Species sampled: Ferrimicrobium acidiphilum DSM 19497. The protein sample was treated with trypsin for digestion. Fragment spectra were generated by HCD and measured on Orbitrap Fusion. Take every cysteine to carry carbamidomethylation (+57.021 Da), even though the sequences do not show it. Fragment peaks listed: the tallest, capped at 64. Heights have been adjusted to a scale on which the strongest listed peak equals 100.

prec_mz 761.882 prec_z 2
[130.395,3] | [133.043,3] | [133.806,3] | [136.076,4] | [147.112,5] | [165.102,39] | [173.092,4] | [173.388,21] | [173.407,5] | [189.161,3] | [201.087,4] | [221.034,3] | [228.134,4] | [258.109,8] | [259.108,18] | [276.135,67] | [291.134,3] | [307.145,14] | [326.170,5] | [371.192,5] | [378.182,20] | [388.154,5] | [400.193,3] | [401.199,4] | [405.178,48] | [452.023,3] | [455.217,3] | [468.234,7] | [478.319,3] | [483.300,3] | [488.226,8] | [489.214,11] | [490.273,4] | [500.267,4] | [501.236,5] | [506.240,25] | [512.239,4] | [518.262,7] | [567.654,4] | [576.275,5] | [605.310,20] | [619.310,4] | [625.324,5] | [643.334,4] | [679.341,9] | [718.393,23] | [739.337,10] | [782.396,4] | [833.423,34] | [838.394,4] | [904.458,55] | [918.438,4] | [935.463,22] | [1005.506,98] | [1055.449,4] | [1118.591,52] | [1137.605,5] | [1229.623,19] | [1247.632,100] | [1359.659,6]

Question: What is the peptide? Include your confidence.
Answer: FQELTADLVQACK 99%

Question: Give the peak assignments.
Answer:
| m/z | ion |
|---|---|
| 133.043 | imm C(cam) |
| 147.112 | y1 |
| 173.092 | int. TA |
| 228.134 | int. VQ |
| 258.109 | int. QE |
| 259.108 | b2-NH3 |
| 276.135 | b2 |
| 307.145 | y2 |
| 371.192 | int. QEL |
| 378.182 | y3 |
| 388.154 | b3-NH3 |
| 405.178 | b3 |
| 488.226 | y4-H2O |
| 489.214 | y4-NH3 |
| 501.236 | b4-NH3 |
| 506.240 | y4 |
| 518.262 | b4 |
| 605.310 | y5 |
| 619.310 | b5 |
| 679.341 | y12-H2O++ |
| 718.393 | y6 |
| 833.423 | y7 |
| 904.458 | y8 |
| 1005.506 | y9 |
| 1118.591 | y10 |
| 1229.623 | y11-H2O |
| 1247.632 | y11 |